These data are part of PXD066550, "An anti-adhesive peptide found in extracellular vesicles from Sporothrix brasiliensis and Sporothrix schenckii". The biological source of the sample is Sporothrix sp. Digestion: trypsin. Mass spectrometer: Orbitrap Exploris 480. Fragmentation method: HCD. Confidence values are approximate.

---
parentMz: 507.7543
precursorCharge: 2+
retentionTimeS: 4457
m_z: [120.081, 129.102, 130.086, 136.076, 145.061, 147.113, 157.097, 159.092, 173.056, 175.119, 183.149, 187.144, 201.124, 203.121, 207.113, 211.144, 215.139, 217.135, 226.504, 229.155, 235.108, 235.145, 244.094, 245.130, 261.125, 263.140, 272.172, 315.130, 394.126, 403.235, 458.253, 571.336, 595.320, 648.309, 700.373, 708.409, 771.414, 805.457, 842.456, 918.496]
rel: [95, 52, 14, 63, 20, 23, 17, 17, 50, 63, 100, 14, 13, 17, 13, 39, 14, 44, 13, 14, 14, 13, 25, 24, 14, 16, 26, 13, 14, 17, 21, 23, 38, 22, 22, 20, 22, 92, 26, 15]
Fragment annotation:
- 175.12: y1
- 272.17: y2
- 458.25: y3
- 571.34: y4
- 700.37: y5
- 771.41: y6
- 842.46: y7
- 173.06: b1
- 244.09: b2
- 315.13: b3
- 145.06: a1
- 159.09: Imm-W
Sequence: [+43.0058]-EAAELWPR
Match confidence: 90%
Modifications: carbamylation on the N-terminus; Monoisotopic mass: 1013.4930 Da; Error: +1.0 ppm; Backbone bonds with an ion: 7 of 7; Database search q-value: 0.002; Protein match: 60S ribosomal protein L23A (RPL23A, A0ABP0CR53); Neutral mass: 1013.494 Da